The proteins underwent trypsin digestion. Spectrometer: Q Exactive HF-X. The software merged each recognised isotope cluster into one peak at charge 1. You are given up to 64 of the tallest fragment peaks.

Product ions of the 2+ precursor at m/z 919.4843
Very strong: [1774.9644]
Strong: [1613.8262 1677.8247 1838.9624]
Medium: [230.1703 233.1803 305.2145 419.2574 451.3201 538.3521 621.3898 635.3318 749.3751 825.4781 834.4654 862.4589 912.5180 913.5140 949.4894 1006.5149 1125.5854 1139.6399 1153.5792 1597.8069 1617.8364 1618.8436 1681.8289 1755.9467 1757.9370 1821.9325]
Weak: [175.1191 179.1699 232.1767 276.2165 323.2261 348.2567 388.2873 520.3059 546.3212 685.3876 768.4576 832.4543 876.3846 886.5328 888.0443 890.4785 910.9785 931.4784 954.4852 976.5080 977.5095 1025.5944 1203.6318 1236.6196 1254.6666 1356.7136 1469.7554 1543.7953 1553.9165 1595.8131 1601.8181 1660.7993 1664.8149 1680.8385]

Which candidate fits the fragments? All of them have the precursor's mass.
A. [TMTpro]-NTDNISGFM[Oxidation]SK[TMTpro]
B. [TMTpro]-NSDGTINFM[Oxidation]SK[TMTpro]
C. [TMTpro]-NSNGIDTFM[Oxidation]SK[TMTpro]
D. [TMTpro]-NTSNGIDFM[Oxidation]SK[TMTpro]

Result: A, [TMTpro]-NTDNISGFM[Oxidation]SK[TMTpro]. Matching b and y ions: 14 for A, 7 for B, 7 for C and 8 for D.

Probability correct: 0.99
Peak annotations: 305.2145 -> intact tag | 419.2574 -> b1 | 451.3201 -> y1 | 520.3059 -> b2 | 538.3521 -> y2 | 621.3898 -> y3-CH4SO | 635.3318 -> b3 | 685.3876 -> y3 | 749.3751 -> b4 | 768.4576 -> y4-CH4SO | 825.4781 -> y5-CH4SO | 832.4543 -> y4 | 834.4654 -> a5 | 862.4589 -> b5 | 910.9785 -> precursor-NH3 2+ | 931.4784 -> b6-H2O | 949.4894 -> b6 | 976.5080 -> y6 | 1006.5149 -> b7 | 1025.5944 -> y7-CH4SO | 1125.5854 -> a8 | 1139.6399 -> y8-CH4SO | 1153.5792 -> b8 | 1203.6318 -> y8 | 1236.6196 -> b9-CH4SO | 1254.6666 -> y9-CH4SO